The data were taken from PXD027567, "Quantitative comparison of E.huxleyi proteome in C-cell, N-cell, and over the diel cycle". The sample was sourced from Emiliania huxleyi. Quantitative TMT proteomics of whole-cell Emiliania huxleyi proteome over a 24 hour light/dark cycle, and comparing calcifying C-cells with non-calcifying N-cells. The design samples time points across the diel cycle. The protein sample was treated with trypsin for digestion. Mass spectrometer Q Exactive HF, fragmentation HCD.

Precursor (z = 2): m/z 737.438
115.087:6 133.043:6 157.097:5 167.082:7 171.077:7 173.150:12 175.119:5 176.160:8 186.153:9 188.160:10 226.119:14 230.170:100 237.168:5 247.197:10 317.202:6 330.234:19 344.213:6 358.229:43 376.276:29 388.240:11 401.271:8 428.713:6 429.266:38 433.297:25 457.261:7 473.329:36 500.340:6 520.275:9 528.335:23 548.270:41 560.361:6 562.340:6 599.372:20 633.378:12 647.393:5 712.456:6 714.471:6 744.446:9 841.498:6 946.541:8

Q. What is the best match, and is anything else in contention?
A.
#1 [TMT6plex]-QAVALEAEGK[TMT6plex] [near certain]

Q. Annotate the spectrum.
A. 230.170 [intact tag], 330.234 [a1], 358.229 [b1], 376.276 [y1], 401.271 [a2], 429.266 [b2], 433.297 [y2], 500.340 [a3], 528.335 [b3], 562.340 [y3], 599.372 [b4], 633.378 [y4], 712.456 [b5], 841.498 [b6], 946.541 [y7]
Likely co-fragmented peptide: [TMT6plex]-SAC[Carbamidomethyl]PQTC[Carbamidomethyl]GLC[Carbamidomethyl]TPSSPK[TMT6plex] (3+, m/z 737.03): 388.240 [b2], 473.329 [y2], 548.270 [b3], 560.361 [y3], 647.393 [y4], 744.446 [y5]